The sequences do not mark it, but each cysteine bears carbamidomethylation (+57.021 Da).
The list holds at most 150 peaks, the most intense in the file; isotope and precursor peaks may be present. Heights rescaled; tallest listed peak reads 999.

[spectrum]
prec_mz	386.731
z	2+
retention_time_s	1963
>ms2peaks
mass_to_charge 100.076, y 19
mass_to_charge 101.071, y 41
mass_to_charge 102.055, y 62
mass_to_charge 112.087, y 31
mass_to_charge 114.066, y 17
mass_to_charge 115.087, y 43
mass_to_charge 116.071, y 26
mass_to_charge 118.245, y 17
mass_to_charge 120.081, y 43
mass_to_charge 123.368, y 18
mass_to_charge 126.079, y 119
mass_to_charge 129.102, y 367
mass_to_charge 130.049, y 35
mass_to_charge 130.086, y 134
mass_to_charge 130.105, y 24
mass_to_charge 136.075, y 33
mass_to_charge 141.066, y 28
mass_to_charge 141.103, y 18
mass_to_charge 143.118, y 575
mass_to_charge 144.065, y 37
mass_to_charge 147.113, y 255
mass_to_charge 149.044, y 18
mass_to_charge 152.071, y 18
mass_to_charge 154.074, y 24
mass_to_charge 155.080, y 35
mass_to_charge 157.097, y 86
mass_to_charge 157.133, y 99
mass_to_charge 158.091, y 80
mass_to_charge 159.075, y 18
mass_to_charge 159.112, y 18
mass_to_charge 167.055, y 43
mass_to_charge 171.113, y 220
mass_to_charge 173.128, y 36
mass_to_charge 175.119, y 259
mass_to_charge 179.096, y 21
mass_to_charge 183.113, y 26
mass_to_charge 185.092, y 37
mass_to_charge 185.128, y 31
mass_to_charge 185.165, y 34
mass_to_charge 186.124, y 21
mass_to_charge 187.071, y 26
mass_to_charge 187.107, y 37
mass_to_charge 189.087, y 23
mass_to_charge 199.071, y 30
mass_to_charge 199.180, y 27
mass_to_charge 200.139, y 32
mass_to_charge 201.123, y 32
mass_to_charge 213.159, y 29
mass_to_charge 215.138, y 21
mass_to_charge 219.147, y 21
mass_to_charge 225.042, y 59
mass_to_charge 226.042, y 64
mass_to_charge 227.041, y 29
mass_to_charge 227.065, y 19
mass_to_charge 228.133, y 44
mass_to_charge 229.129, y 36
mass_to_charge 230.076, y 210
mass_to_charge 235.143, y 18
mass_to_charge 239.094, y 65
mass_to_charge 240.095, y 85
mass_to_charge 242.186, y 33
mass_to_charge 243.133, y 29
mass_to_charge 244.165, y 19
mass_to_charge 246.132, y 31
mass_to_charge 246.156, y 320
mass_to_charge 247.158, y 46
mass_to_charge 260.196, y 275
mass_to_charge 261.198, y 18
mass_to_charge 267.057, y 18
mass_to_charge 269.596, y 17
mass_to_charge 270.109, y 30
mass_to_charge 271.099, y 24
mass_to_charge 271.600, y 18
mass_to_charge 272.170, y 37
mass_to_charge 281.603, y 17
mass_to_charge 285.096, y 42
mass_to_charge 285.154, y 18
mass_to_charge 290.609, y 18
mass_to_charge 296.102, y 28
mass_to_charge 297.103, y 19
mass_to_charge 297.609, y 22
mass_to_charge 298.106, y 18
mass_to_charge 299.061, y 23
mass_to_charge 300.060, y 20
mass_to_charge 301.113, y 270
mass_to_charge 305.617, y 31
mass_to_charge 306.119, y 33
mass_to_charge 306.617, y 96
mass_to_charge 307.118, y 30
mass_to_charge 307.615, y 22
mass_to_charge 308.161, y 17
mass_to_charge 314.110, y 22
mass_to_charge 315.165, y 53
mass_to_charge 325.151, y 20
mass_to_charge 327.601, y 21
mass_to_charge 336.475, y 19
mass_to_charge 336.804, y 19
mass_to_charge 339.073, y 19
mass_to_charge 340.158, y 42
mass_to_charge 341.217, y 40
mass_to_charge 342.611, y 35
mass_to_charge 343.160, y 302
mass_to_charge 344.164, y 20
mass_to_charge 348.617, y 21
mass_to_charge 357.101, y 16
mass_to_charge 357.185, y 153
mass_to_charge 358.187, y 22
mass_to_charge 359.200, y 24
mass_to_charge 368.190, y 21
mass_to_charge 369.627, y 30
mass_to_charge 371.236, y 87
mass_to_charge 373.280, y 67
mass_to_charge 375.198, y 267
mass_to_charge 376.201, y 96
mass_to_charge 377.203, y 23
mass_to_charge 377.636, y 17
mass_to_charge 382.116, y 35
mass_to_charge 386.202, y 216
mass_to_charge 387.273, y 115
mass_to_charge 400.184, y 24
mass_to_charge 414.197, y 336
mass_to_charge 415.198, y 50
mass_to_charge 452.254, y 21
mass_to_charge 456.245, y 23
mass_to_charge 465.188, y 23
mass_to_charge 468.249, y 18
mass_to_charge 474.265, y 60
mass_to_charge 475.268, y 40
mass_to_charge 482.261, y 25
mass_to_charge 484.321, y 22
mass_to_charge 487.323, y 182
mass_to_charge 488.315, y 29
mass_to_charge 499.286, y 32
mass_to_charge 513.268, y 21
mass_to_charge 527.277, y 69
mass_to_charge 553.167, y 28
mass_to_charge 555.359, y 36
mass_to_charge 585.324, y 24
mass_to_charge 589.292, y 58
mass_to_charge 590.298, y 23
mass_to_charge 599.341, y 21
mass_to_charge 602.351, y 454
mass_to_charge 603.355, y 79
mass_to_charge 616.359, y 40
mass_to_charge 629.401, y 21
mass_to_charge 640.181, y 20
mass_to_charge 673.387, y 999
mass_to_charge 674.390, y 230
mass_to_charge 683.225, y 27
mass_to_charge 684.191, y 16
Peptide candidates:
1. VADNLIK | 0.99
PTMs: none
Bonds covered: 6 of 6
Protein: G domain-containing protein (AXG93_509s1460, A0A176WAI1)
Organism: Marchantia polymorpha
Stretches of unproven order: none
Assigned peaks: 129.102 y1-H2O, 130.086 y1-NH3, 130.105 y1-H2O 13C, 143.118 a2, 147.113 y1, 171.113 b2, 242.186 y2-H2O, 244.165 y4^2+, 260.196 y2, 261.198 y2 13C, 301.113 int(ADN), 341.217 int(NLI), 343.160 int(DNL), 344.164 int(DNL) 13C, 373.280 y3, 400.184 b4, 414.197 int(ADNL), 415.198 int(ADNL) 13C, 456.245 int(DNLI), 487.323 y4, 513.268 b5, 585.324 y5-NH3, 602.351 y5, 603.355 y5 13C, 673.387 y6, 674.390 y6 13C

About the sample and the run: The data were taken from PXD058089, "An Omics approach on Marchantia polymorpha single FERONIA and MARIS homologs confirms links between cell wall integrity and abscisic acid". Organism(s): Marchantia polymorpha. Sample details: run type: fraction series; material: thallus with rhizoids; pooled conditions: Tak-1, Tak-2, Mpfer-1, Mpmri-1; extract: strong cation exchange fractionation; fraction: SCX fraction 5. Protease: trypsin. The spectra come from Q Exactive Plus, and fragmentation was by HCD.